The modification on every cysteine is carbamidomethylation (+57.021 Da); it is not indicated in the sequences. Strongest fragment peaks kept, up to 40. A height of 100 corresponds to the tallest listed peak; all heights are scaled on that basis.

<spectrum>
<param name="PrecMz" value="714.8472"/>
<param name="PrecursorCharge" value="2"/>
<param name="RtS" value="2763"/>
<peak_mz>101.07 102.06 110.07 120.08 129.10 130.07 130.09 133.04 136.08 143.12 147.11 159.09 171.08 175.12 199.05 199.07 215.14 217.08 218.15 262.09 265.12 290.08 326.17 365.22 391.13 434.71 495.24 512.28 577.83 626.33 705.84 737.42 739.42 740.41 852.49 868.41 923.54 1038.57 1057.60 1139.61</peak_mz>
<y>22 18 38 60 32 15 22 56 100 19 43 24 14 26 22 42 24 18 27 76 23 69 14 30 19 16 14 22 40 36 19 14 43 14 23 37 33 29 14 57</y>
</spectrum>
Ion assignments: 147.11 y1; 218.15 y2; 365.22 y3; 512.28 y4; 626.33 y5; 739.42 y6; 852.49 y7; 923.54 y8; 1038.57 y9; 1139.61 y10; 290.08 b2; 391.13 b3; 129.10 y1-18; 130.09 y1-17; 133.04 a1; 262.09 a2; 705.84 precursor-18^2; 199.07 internal TD-18; 217.08 internal TD; 102.06 imm(E); 120.08 imm(F)
Peptide: CETDALINFFAK (99%)
Elemental formula: C64H97N15O20S
Error: +3.0 ppm
Cleavages seen: 10 of 11
Protein match: Protein transport protein Sec24D (SEC24D, O94855)
Residues: 780-791
Neutral mass: 1427.680 Da

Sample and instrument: The sample was obtained from Homo sapiens. Conditions of this sample: run type: fraction series; strain: Hep3B; material: cells; health: hepatocellular carcinoma; method: Q Exactive, data-dependent LC-MS/MS; fraction: fraction 11. The data were collected using HCD fragmentation.